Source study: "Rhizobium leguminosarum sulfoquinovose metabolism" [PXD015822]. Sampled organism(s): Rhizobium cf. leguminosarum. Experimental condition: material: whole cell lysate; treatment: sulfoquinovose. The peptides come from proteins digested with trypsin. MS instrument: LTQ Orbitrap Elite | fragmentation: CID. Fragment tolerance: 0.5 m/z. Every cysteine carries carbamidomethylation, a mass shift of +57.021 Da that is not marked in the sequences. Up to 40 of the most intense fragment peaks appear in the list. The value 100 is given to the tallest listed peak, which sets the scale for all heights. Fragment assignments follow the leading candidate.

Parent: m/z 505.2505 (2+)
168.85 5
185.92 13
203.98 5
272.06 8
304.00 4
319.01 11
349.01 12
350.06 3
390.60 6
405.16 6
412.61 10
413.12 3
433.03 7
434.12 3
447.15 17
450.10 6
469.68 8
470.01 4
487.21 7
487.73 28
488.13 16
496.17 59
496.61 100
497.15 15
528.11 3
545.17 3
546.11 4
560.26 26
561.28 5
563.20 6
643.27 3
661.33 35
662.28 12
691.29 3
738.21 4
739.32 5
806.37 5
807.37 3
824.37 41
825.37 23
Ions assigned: 203.98 y2, 319.01 y3, 447.15 y4, 560.26 y5, 661.33 y6, 824.37 y7, 412.61 y7++, 469.68 y8++, 185.92 b2, 349.01 b3, 450.10 b4, 563.20 b5, 691.29 b6, 643.27 y6-H2O, 433.03 b4-NH3, 545.17 b5-H2O, 546.11 b5-NH3, 496.61 parent-H2O++, 350.06 b3 isotope, 561.28 y5 isotope, 662.28 y6 isotope, 825.37 y7 isotope
Peptide call: ANYTLQDGK [99%]
Formula: C43H68N12O16
Calculated monoisotopic mass: 1008.4876 Da
Precursor error: -1.2 ppm
Matched intensity: 65%
Backbone bonds with an ion: 7 of 8
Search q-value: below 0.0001
Neutral mass: 1008.486 Da